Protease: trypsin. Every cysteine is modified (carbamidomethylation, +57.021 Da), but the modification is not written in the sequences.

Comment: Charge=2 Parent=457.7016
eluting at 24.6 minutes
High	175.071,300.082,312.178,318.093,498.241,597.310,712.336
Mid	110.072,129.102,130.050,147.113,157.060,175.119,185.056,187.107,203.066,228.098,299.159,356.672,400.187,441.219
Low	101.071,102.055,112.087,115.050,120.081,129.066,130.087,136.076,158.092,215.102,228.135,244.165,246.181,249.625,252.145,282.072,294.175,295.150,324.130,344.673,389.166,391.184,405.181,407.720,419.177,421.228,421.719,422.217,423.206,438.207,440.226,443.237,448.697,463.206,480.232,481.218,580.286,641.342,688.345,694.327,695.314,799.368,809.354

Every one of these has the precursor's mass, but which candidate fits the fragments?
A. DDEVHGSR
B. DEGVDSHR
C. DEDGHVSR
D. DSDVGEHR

Candidate D: DSDVGEHR. The number of matched b and y ions is 3 for A, 4 for B, 3 for C and 13 for D.

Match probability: 0.99
Marked peaks: 175.119 -> y1 +R, 312.178 -> y2 +H, 441.219 -> y3 +E, 498.241 -> y4 +G, 249.625 -> y4^2, 597.310 -> y5 +V, 299.159 -> y5^2, 712.336 -> y6 +D, 356.672 -> y6^2, 799.368 -> y7 +S, 400.187 -> y7^2, 203.066 -> b2 +DS, 318.093 -> b3 +D, 158.092 -> y1-17, 295.150 -> y2-17, 423.206 -> y3-18, 480.232 -> y4-18, 481.218 -> y4-17, 580.286 -> y5-17, 694.327 -> y6-18, 695.314 -> y6-17, 391.184 -> y7-18^2, 185.056 -> b2-18, 300.082 -> b3-18, 175.071 -> a2, 448.697 -> precursor-18^2, 187.107 -> int DV-28, 215.102 -> int DV, 324.130 -> int GEH, 102.055 -> immonium E, 110.072 -> immonium H, 112.087 -> immonium R-17